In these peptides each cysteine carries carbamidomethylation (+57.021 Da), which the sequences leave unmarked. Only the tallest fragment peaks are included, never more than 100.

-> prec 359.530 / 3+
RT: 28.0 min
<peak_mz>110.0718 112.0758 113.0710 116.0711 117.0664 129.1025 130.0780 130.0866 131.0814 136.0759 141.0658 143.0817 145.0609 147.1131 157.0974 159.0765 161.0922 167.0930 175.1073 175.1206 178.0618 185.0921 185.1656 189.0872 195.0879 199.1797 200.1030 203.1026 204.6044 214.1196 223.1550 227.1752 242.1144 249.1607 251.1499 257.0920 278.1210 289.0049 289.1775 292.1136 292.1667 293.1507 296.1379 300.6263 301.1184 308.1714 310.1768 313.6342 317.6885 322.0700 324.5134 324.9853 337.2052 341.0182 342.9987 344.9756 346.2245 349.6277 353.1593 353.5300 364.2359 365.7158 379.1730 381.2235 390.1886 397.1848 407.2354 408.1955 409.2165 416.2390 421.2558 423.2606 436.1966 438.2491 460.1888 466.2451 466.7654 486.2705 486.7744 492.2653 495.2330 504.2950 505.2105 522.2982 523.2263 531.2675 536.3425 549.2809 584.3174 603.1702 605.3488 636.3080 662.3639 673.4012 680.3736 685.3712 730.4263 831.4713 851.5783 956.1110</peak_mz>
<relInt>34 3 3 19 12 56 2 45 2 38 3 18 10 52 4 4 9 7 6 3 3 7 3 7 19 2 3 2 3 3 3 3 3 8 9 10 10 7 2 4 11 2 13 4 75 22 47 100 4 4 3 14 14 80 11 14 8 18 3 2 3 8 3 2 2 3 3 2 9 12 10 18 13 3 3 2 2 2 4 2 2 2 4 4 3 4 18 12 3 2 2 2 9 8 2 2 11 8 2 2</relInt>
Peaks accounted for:
110.07 → immonium H
117.07 → a1
129.10 → y1-H2O
130.09 → y1-NH3
136.08 → immonium Y
145.06 → b1
147.11 → y1
292.17 → y2-H2O
293.15 → y2-NH3
296.14 → int. TGH
308.17 → int. GHL
310.18 → y2
337.21 → y5++
353.53 → parent-H2O+++
364.24 → int. HLI
365.72 → y6++
397.18 → int. TTGH
407.24 → y7-H2O++
409.22 → int. TGHL
416.24 → y7++
421.26 → int. GHLI
423.26 → y3
466.77 → y8++
523.23 → b5-H2O
536.34 → y4
636.31 → b6-H2O
673.40 → y5
730.43 → y6
831.47 → y7
Top candidate: (+43.01)-TTTGHLIYK, very high
Theoretical neutral mass: 1075.5662 Da
Matched intensity: 43%
Backbone bonds with an ion: 8 of 8
Residues the ladder does not order: none

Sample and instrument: Source species: Homo sapiens. Fragmentation: HCD.